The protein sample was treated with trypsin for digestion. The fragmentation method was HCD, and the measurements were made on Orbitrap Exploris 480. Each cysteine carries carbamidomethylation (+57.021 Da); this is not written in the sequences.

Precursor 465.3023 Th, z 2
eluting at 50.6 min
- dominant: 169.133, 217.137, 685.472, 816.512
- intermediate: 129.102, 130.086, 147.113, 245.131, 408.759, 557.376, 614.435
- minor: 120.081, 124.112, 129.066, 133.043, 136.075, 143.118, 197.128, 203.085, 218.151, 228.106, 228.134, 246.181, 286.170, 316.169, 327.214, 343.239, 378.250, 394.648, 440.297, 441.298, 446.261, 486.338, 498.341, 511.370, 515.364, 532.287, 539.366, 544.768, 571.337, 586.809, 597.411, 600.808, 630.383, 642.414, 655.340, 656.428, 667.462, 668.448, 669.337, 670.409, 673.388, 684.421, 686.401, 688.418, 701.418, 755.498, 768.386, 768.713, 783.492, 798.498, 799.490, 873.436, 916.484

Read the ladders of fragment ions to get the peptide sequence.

With a charge of 2+, the precursor at m/z 465.3023 amounts to 928.590 Da as a neutral molecule.

Beginning at water plus a proton (19.018), read the y ions from the C-terminus:
y1 147.113: +128.095 = K
y2 246.181: +99.068 = V
y4 515.364: +269.183 = a gap (could be L/I + R, in either order)
y5 614.435: +99.071 = V
y6 685.472: +71.037 = A
y7 816.512: +131.040 = M
Step from the final y ion to the whole peptide (MH+): 113.09 = L/I

In the b series, reading runs from the N-terminus and begins at a proton (1.007):
b2 245.131: +244.124 = a gap (could be F + P, or L/I + M, in either order)
b3 316.169: +71.038 = A
b5 571.337: +255.168 = a gap (could be R + V, in either order)
b6 684.421: +113.084 = L/I
b7 783.492: +99.071 = V
Spacing between the final b ion and MH+ minus water: 128.09 = K

Given the precursor mass, the b ion at 571.337 and the y ion at 515.364 break bonds that are 156.10 apart: R

matched_peptide = LMAVRIVK; calculated_mass = 928.589 Da. Telling L from I takes more than these masses.

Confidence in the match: 99%
Peak assignments:
y1-18 129.10
y1-17 130.09
y1 147.11
int(MA) 203.09
a2 217.14
b2 245.13
y2 246.18
b5(2+) 286.17
b3 316.17
int(AVR) 327.21
y6(2+) 343.24
y7(2+) 408.76
int(AVRI) 440.30
y4-17 498.34
y4 515.36
b5 571.34
y5-17 597.41
y5 614.44
a6 656.43
y6-17 668.45
b6 684.42
y6 685.47
a7 755.50
b7 783.49
y7-17 799.49
y7 816.51